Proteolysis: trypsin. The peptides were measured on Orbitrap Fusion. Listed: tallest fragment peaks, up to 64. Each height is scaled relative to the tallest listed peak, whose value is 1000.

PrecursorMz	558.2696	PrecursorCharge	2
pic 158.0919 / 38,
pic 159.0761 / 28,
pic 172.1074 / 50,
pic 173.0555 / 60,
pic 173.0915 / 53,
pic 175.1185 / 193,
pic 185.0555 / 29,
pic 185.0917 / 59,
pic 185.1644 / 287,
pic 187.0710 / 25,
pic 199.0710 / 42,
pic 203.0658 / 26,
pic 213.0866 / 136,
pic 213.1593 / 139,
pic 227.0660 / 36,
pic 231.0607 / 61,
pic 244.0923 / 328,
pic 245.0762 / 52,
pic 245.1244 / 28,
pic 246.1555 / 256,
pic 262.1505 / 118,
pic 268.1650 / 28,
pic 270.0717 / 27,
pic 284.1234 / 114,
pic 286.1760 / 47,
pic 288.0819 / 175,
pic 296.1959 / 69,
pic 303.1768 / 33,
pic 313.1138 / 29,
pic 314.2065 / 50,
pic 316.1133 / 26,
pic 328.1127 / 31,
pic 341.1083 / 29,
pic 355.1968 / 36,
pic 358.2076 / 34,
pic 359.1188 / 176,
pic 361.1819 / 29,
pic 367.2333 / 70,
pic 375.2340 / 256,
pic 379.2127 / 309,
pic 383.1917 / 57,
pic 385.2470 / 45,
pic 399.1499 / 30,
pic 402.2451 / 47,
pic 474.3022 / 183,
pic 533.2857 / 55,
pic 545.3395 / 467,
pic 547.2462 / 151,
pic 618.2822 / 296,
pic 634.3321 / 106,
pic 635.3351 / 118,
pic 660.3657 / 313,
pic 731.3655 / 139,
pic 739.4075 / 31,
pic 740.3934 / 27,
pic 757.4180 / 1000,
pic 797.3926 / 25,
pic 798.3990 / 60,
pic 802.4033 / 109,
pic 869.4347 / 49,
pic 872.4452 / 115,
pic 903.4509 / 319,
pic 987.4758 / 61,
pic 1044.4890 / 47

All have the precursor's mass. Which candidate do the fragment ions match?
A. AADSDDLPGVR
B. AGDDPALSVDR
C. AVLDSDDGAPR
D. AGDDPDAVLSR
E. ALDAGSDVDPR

The peptide is AGDDPDAVLSR (D). The counts of b and y ions that match are 2 for A, 9 for B, 2 for C, 13 for D and 2 for E.

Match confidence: near certain
Fragment matches:
  757.4180 y7
  545.3395 y5
  244.0923 b3
  660.3657 y6
  379.2127 y7²⁺
  375.2340 y3
  175.1185 y1
  474.3022 y4
  359.1188 b4
  288.0819 internal GDD
  213.0866 internal DP
  262.1505 y2
  872.4452 y8
  284.1234 internal PDA
  231.0607 internal DD
  987.4758 y9
  173.0555 internal GD
  185.0917 internal DP-CO
  383.1917 internal PDAV
  1044.4890 y10
  158.0919 y1-NH3
  358.2076 y3-NH3
  328.1127 internal DDP
  739.4075 y7-H2O
  399.1499 internal DPDA
  341.1083 b4-H2O
  245.1244 y2-NH3
  159.0761 internal DA-CO
  740.3934 y7-NH3
  203.0658 internal DD-CO
  187.0710 internal DA
Looks chimeric with: VITAIAGEDAR (2+, m/z 558.30): b2 213.1593, y2 246.1555, b3 314.2065, y3 361.1819, y5 547.2462, y6 618.2822, y7 731.3655, y8 802.4033, y9 903.4509